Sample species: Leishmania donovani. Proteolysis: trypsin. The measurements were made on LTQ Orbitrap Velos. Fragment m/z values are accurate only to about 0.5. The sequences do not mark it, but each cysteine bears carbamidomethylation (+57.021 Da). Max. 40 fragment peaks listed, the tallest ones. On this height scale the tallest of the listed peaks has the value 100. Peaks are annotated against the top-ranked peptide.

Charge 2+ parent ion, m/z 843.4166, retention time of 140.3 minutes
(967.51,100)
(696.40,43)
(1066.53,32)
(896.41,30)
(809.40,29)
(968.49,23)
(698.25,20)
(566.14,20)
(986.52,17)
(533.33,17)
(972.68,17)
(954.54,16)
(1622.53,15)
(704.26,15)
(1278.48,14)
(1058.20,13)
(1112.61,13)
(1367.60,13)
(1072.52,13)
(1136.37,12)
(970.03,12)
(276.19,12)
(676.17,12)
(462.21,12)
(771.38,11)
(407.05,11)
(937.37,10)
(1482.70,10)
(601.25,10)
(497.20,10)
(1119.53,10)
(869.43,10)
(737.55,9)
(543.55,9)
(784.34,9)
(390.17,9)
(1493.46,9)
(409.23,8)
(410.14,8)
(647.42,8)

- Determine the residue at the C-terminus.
  Residue: arginine (R).

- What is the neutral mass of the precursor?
  1684.819 Da, obtained as 2 × (m/z − 1.00728).

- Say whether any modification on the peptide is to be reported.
  No, none.

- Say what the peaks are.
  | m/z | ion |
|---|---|
| 276.19 | y2 |
| 462.21 | y3 |
| 533.33 | y4 or b5 |
| 696.40 | y5 |
| 809.40 | y6 |
| 896.41 | y7 |
| 967.51 | y8 |
| 968.49 | y8 M+1 |
| 1066.53 | y9 |

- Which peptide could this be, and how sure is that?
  {"ETSTNSVASIYAWTR": "high, 99%"}

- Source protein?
  Isocitrate dehydrogenase [NADP] (CGC20_36050, A0A3Q8IC24), residues 348 to 362 (not unique: other genes encoding it, 2).

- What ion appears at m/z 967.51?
  The peak at m/z 967.51 comes from y8, that is, the last 8 residues (ASIYAWTR), charge 1+.